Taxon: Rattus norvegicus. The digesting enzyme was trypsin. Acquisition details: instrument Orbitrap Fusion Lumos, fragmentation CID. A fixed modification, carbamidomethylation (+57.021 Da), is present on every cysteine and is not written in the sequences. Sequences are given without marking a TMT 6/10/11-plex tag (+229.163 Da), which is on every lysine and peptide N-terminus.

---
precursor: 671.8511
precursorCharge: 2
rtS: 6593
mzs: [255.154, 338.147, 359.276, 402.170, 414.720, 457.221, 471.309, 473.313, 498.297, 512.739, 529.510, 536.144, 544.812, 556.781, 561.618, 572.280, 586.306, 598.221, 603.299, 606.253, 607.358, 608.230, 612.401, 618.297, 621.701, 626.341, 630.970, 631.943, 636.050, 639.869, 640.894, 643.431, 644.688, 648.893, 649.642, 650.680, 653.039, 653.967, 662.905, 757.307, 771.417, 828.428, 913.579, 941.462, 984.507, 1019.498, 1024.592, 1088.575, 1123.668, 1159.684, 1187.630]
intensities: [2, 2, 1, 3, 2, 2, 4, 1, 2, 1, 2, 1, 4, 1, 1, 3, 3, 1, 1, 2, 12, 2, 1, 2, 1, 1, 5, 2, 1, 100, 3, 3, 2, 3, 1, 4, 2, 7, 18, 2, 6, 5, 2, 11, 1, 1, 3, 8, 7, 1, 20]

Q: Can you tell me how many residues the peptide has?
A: 10 amino acid residues.

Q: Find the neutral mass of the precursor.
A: Taking the proton mass 1.00728 off the m/z and then multiplying by 2 gives 1341.688 Da.

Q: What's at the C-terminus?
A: Histidine (H).

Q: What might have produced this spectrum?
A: ENLGQGIM[Oxidation]VH, 0.99

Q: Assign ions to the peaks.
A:
b9: 1187.630
b8: 1088.575
b5: 771.417
b6: 828.428
y5: 572.280
y3: 402.170
y2: 255.154
y9: 984.507
b4-17: 626.341

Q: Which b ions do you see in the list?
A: b5, b6, b8 and b9.